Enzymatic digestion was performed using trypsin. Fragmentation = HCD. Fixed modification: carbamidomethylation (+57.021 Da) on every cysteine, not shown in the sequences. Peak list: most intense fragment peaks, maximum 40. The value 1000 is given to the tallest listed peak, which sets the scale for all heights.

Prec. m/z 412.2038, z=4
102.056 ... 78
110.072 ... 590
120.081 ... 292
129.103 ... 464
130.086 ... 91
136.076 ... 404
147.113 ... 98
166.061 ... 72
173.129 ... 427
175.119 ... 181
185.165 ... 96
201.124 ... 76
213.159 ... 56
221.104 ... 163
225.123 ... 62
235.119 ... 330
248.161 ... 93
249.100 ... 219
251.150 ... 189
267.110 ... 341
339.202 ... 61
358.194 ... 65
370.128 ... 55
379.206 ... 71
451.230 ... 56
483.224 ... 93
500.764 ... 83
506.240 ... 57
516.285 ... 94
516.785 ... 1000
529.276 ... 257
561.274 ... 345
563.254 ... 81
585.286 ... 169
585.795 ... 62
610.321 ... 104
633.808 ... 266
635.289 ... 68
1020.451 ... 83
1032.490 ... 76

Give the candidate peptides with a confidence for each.
* IEHPHLFHEEETK (confidence 0.99)

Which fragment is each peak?
  102.056 imm. E
  110.072 imm. H
  120.081 imm. F
  129.103 y1-H2O
  130.086 y1-NH3
  147.113 y1
  225.123 b2-H2O
  248.161 y2
  506.240 y4
  585.286 y9++
  633.808 y10++
  635.289 y5
  1032.490 y8

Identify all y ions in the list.
y1, y2, y4, y5, y8, y9 and y10.

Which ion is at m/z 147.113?
The peak at m/z 147.113 comes from y1, that is, the last residue (K), charge 1+.

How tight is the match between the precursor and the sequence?
Against the calculated m/z of 412.2047, the error is -2.1 ppm.